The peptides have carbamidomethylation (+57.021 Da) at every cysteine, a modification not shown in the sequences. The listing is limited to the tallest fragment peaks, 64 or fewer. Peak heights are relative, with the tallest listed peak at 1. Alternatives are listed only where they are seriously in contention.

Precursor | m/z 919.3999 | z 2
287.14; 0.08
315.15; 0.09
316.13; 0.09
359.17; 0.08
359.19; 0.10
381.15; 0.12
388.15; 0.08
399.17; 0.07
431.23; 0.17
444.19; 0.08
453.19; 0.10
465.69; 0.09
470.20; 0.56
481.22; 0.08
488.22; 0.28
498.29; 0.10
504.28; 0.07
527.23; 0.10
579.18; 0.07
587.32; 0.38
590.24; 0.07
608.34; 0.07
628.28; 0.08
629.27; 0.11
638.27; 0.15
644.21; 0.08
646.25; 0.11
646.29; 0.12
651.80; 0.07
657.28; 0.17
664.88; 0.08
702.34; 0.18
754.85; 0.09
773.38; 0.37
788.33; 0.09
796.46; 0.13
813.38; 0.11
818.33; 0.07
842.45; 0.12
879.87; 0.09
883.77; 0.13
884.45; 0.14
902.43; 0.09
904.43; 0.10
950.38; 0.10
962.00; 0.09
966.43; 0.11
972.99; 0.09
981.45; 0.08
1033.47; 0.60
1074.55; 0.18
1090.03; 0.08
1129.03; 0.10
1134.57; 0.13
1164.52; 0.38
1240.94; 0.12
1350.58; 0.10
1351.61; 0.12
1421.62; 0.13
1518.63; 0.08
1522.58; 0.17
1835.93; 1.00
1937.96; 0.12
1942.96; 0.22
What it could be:
1. EWTAWMMEADPDLSR 0.99
Precursor mass error: +2.3 ppm
Explained intensity: 33%
Backbone bonds with an ion: 9 of 14
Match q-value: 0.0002
Protein match: Schlafen family member 5 (SLFN5, Q08AF3)
Location: 327-341
Taxon: Homo sapiens
Order not shown by the fragments: E1-W2, P11-R15
Ion assignments: 316.13 [b2] | 399.17 [b3-H2O] | 470.20 [b4-H2O] | 488.22 [b4] | 587.32 [y5] | 702.34 [y6] | 773.38 [y7] | 902.43 [y8] | 1033.47 [y9] | 1164.52 [y10] | 1350.58 [y11] | 1421.62 [y12]

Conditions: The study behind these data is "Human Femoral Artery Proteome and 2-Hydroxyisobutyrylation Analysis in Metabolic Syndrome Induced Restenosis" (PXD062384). Sampled organism(s): Homo sapiens. Proteins were proteolysed with trypsin. Instrument: timsTOF Pro. The software merged each recognised isotope cluster into one peak at charge 1.